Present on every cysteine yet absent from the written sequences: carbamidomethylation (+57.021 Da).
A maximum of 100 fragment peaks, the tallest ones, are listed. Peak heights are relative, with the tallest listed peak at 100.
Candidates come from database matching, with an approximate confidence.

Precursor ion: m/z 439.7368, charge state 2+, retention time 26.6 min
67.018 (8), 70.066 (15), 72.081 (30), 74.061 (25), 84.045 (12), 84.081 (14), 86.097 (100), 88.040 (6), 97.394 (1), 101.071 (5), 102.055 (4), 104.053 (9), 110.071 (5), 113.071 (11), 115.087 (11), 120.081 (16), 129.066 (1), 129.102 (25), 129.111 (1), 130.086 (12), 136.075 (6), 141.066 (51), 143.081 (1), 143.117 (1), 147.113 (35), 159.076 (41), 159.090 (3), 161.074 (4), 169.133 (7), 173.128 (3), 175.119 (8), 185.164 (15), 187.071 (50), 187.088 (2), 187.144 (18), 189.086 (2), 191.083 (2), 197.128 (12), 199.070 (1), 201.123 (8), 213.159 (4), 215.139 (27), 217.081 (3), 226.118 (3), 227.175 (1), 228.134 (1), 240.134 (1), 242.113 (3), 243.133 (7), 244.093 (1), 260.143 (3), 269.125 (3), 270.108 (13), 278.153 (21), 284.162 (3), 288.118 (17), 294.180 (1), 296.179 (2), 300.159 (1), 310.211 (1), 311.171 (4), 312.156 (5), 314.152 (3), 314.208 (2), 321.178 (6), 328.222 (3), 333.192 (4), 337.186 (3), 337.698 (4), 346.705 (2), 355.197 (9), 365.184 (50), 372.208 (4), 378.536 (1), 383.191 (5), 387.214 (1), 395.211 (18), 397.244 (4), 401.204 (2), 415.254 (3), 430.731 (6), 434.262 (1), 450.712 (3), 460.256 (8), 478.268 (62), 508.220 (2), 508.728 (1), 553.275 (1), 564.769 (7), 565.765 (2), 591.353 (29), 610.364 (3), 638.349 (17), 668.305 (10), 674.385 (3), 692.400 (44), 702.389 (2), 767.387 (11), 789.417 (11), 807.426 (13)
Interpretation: ADTLLSMK
How sure: 0.99
Modified residues: none
Formula: C37H67N9O13S
Calculated monoisotopic mass: 877.4579 Da
Precursor mass error: +1.3 ppm
Matched intensity: 67%
Bond coverage: 7 of 7
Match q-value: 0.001
Neutral mass: 877.459 Da
Ion assignments: imm(T) 74.061, imm(K-NH3) 84.081, imm(L/I) 86.097, imm(D) 88.040, imm(M) 104.053, y1-H2O 129.102, y1-NH3 130.086, y1 147.113, a2 159.076, int. LS-CO 173.128, b2 187.071, int. TL-CO 187.144, int. DT-CO 189.086, int. TL-H2O 197.128, int. DT-H2O 199.070, int. LS 201.123, int. TL 215.139, int. DT 217.081, int. LL 227.175, y2-H2O 260.143, b3-H2O 270.108, y2 278.153, b3 288.118, y5(2+) 296.179, int. TLL-H2O 310.211, int. LLS 314.208, int. TLL 328.222, y6-H2O(2+) 337.698, y6(2+) 346.705, y3 365.184, b4-H2O 383.191, y7-H2O(2+) 395.211, b4 401.204, int. TLLS 415.254, precursor-H2O(2+) 430.731, y4-H2O 460.256, y4 478.268, y5 591.353, y6-H2O 674.385, y6 692.400, y7-H2O 789.417, y7 807.426

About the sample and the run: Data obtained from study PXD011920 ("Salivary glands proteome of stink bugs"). Conditions of this sample: material: salivary glands (mature females); extract: soluble protein, trypsin digest. Digested with trypsin. Instrument | Q Exactive Plus.